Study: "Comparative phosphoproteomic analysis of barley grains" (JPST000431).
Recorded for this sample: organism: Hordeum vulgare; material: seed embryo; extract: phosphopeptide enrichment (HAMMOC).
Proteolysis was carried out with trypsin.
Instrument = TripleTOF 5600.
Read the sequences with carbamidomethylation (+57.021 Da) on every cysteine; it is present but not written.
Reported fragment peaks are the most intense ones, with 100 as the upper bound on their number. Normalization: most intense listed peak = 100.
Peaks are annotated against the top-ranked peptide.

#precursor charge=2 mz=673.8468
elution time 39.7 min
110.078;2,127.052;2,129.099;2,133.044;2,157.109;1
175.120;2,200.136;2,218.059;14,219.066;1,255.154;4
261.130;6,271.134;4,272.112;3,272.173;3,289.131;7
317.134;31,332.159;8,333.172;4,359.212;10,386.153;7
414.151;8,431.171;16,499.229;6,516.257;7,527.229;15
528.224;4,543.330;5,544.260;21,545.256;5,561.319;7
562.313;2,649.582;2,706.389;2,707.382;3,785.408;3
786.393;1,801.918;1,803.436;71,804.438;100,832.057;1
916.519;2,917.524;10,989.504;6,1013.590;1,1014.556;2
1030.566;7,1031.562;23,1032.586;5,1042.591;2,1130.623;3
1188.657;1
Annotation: a(1)+ at 133.04, y(1)-H2O+ at 157.11, y(1)+ at 175.12, b(2)+ at 218.06, y(2)+ at 272.17, a(3)+ at 289.13, b(3)+ at 317.13, int(PYA) at 332.16, b(4)-NH3+ at 414.15, b(4)+ at 431.17, a(5)+ at 516.26, b(5)-NH3+ at 527.23, y(5)+ at 543.33, b(5)+ at 544.26, y(6)+ at 706.39, y(7)+ at 803.44, y(8)+ at 916.52, y(9)+ at 1030.57
Proposed peptides:
  CGVNIPYAISPR: 99%
PTMs: only the fixed ones
Calculated mass: 1345.6813 Da
Intensity explained: 49%
Stretches of unproven order: C1-G2, A8-S10